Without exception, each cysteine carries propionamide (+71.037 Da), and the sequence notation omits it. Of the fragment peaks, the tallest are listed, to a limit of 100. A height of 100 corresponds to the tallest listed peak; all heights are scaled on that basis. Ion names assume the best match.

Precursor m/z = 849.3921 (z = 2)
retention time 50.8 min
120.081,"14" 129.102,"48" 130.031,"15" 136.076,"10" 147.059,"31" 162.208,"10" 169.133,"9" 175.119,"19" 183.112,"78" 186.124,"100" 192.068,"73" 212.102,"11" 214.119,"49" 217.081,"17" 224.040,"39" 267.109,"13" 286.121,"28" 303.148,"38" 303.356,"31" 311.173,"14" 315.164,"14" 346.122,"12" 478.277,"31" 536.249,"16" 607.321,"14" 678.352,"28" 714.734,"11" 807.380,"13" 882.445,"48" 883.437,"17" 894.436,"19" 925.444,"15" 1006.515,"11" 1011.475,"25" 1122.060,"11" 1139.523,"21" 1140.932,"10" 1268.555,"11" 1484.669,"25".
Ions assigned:
175.119 → y1
478.277 → y4
607.321 → y5
678.352 → y6
882.445 → y8
1011.475 → y9
1484.669 → y13
214.119 → b2
315.164 → b3
186.124 → a2
346.122 → int(TDE)
120.081 → Imm-F
Best match: NVTDEQEGFAEGFVR
ID confidence: 99%
Runners-up: -
PTMs: none | Formula: C73H108N20O27 | Theoretical neutral mass: 1696.7693 Da | Precursor mass error: +0.2 ppm | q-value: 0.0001 | Source protein: Transcription factor Jun (Jun, P05627) | Measured neutral mass: 1696.770 Da | Order not shown by the fragments: N1-V2, D4-Q6, G8-F9, G12-V14

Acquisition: The sample was taken from Mus musculus. Sample details: strain: NIH-3T3; material: fibroblast cells; treatment: retroviral transduction of ARHGAP36-LAP; time: 24 hours after transduction; medium: DMEM with 10% calf serum; extract: LAP tandem affinity purification (anti-GFP and S-protein beads), on-bead digest. Digested with trypsin.